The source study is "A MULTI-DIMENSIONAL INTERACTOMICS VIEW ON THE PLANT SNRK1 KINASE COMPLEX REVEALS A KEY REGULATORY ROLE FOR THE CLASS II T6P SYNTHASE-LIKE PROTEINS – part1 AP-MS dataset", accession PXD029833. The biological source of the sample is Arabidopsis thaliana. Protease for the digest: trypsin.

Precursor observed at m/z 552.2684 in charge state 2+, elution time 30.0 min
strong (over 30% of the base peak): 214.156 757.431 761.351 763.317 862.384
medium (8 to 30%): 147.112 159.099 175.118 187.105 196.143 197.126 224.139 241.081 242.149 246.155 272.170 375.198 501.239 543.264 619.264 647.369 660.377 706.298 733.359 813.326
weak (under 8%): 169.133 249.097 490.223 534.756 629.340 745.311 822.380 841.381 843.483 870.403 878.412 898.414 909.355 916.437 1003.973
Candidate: QIVGSEDEAR (99%)
Molecular formula: C44H74N14O19; Monoisotopic mass: 1102.5255 Da; Precursor mass error: -2.9 ppm; Explained intensity: 51%; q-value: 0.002; Neutral mass: 1102.522 Da
Fragment annotation: 175.12 -> y(1), 246.16 -> y(2), 375.20 -> y(3), 490.22 -> y(4), 619.26 -> y(5), 706.30 -> y(6), 763.32 -> y(7), 862.38 -> y(8), 242.15 -> b(2), 745.31 -> y(7)-H2O, 224.14 -> b(2)-H2O, 214.16 -> a(2), 543.26 -> prec-H2O^2+